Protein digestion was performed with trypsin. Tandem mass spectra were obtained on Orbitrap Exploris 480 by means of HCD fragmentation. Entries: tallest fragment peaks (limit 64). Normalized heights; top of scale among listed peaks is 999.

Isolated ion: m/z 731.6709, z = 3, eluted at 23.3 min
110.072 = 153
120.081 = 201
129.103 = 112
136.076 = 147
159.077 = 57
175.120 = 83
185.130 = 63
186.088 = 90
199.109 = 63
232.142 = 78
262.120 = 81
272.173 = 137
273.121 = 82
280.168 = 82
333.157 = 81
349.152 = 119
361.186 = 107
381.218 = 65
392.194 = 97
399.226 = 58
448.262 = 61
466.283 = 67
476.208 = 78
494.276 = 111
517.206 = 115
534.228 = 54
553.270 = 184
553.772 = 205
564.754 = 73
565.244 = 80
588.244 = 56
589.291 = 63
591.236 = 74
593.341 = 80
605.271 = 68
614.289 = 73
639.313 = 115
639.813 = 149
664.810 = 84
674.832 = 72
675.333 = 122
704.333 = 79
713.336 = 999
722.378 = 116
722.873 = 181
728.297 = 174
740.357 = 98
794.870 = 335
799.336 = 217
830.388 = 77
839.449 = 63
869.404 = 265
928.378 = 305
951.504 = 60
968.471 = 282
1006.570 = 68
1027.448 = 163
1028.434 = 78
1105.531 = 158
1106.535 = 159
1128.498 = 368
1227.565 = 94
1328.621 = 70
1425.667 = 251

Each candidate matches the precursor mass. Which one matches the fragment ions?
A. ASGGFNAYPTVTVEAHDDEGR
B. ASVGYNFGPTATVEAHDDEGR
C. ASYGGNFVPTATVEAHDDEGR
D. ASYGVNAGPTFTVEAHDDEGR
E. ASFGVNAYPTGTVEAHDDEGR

Choice A (ASGGFNAYPTVTVEAHDDEGR). Count the b and y ions that match: 23 for A, 12 for B, 12 for C, 12 for D and 12 for E.

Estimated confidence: 99%
Interpreted peaks:
mz,ion
110.072,imm. H
120.081,imm. F
136.076,imm. Y
159.077,b2
175.120,y1
186.088,internal NA
199.109,internal PT
232.142,y2
262.120,internal FN
273.121,b4
333.157,internal FNA
349.152,internal NAY
361.186,y3
399.226,internal PTVT
476.208,y4
517.206,b6-NH3
534.228,b6
564.754,y10++
588.244,b7-NH3
591.236,y5
605.271,b7
614.289,y11++
664.810,y12++
704.333,y13-H2O++
713.336,y13++
728.297,y6
794.870,y14++
799.336,y7
830.388,y15++
928.378,y8
1027.448,y9
1128.498,y10
1227.565,y11
1328.621,y12
1425.667,y13